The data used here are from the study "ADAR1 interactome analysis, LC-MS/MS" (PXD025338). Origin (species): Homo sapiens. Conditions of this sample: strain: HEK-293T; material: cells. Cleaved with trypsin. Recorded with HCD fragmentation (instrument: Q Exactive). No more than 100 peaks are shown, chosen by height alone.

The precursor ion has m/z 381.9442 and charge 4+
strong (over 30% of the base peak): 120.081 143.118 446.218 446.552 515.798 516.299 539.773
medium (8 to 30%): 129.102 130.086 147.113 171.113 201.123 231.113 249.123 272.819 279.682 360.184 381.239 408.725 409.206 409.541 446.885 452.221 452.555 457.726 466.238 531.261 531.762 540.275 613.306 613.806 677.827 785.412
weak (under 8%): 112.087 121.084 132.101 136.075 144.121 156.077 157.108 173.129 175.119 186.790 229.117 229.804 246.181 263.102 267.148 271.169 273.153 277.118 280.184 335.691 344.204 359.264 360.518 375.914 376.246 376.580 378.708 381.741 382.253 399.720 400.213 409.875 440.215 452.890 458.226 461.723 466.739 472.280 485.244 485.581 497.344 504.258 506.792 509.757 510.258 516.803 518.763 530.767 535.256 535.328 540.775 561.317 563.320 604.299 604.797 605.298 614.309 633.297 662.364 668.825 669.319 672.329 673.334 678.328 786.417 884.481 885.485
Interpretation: AVEFFDEERRAR (0.99)
Mods: none
Monoisotopic mass: 1523.7481 Da
Matched intensity: 53%
Backbone bonds with an ion: 9 of 11
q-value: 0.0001
Taxon: Homo sapiens
Observed mass: 1523.748 Da
Stretches of unproven order: R9-A11
Assigned peaks: y1+ = 175.119 | y4++ = 279.682 | y4+++ = 186.790 | y5++ = 344.204 | y5+++ = 229.804 | y6++ = 408.725 | y6+++ = 272.819 | y7++ = 466.238 | y8++ = 539.773 | y8+++ = 360.184 | y9++ = 613.306 | y9+++ = 409.206 | y10++ = 677.827 | y10+++ = 452.221 | y11+++ = 485.244 | b2+ = 171.113 | y1-H2O+ = 157.108 | y4-NH3++ = 271.169 | y5-NH3++ = 335.691 | y6-H2O++ = 399.720 | y6-NH3++ = 400.213 | y7-NH3++ = 457.726 | y8-H2O++ = 530.767 | y8-NH3++ = 531.261 | y9-H2O++ = 604.299 | y9-NH3++ = 604.797 | y10-H2O++ = 668.825 | y10-NH3++ = 669.319 | a2+ = 143.118 | internal VE-CO = 201.123 | internal VE = 229.117 | internal EF-CO = 249.123 | internal FD = 263.102 | internal EF = 277.118 | imm R-NH3 = 112.087 | imm F = 120.081 | imm F iso1 = 121.084 | a2+ iso1 = 144.121 | y6+++ iso1 = 273.153 | y4++ iso1 = 280.184 | y8+++ iso1 = 360.518 | y9+++ iso1 = 409.541 | y9+++ iso2 = 409.875 | y10+++ iso1 = 452.555 | y10+++ iso2 = 452.890 | y7-NH3++ iso1 = 458.226 | y7++ iso1 = 466.739 | y11+++ iso1 = 485.581 | y8-NH3++ iso1 = 531.762 | y8++ iso1 = 540.275 | y8++ iso2 = 540.775 | y9-NH3++ iso1 = 605.298 | y9++ iso1 = 613.806 | y9++ iso2 = 614.309 | y10++ iso1 = 678.328